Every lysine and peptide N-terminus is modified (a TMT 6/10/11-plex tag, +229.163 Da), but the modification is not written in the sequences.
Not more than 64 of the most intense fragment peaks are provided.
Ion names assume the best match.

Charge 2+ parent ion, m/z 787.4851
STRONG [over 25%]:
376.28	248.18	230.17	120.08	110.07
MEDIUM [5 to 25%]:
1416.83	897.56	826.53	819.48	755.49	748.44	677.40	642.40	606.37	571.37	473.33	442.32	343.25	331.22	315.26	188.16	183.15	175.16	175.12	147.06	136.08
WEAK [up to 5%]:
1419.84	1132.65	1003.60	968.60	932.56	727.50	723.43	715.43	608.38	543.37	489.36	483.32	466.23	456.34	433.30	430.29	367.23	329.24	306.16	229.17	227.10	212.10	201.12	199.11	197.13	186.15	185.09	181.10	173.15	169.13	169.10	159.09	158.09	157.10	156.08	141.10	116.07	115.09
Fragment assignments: y1 (376.28); y3 (606.37); y4 (677.40); y5 (748.44); y6 (819.48); y7 (932.56); y8 (1003.60); y9 (1132.65); b1 (343.25); b2 (442.32); b3 (571.37); b4 (642.40); b5 (755.49); b6 (826.53); b7 (897.56); b8 (968.60); a1 (315.26); a3 (543.37); a5 (727.50); tag ion (230.17)
Likeliest peptide: LVEALAAATEK (confidence 0.99)
Molecular formula: C65[13C]8H126N14[15N]2O21
Calculated monoisotopic mass: 1572.9493 Da
Mass error: +4.1 ppm
Share of listed intensity explained: 49%
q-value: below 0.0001
From protein: Tudor-interacting repair regulator protein (NUDT16L1, Q9BRJ7)
Precursor neutral mass: 1572.956 Da

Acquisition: Taxon: Homo sapiens. Recorded for this sample: strain: HUDEP2; material: cells; mixed conditions: wild type and HBB knockout. Digestion protease: trypsin. How were the spectra acquired? On LTQ Orbitrap, using HCD.